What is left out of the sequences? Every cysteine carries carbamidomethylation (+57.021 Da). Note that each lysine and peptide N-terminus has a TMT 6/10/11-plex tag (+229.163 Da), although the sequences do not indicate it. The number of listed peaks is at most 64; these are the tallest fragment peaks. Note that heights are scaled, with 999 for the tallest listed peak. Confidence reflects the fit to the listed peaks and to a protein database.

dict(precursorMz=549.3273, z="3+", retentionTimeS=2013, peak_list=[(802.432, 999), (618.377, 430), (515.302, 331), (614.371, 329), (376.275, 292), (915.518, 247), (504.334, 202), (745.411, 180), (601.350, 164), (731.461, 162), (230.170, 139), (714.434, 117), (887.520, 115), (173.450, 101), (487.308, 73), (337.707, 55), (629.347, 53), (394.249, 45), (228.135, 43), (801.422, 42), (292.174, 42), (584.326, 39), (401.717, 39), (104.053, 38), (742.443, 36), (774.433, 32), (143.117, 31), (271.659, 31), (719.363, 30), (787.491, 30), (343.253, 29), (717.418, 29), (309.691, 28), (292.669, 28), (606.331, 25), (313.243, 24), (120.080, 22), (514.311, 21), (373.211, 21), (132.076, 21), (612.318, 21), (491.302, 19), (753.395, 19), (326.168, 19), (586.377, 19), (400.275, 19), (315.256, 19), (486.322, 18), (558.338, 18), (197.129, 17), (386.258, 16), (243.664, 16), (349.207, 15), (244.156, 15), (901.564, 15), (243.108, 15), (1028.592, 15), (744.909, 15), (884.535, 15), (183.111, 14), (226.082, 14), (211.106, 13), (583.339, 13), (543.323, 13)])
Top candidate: LGDVMGILNQK
Probability: 0.99
Competing matches: none close
PTMs: only the fixed ones | Monoisotopic mass: 1644.9639 Da | Matched intensity: 81% | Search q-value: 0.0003 | Order not shown by the fragments: none
Explained peaks: 376.275 (y1), 504.334 (y2), 618.377 (y3), 309.691 (y3(2+)), 731.461 (y4), 901.564 (y6), 343.253 (b1), 400.275 (b2), 515.302 (b3), 614.371 (b4), 745.411 (b5), 802.432 (b6), 915.518 (b7), 1028.592 (b8), 486.322 (y2-18), 244.156 (y2-17(2+)), 601.350 (y3-17), 714.434 (y4-17), 884.535 (y6-17), 315.256 (a1), 487.308 (a3), 586.377 (a4), 717.418 (a5), 774.433 (a6), 887.520 (a7), 543.323 (p-18(3+)), 228.135 (int. LN), 243.108 (int. NQ), 104.053 (Imm-M), 230.170 (tag ion)

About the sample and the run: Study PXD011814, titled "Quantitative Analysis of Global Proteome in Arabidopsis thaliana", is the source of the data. The sample analysed here came from Arabidopsis thaliana. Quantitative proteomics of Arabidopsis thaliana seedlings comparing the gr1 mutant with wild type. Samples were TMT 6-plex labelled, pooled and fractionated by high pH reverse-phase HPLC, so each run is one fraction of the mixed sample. Sample details: material: seedling. Proteins were proteolysed with trypsin. Instrument and fragmentation method: Q Exactive, HCD.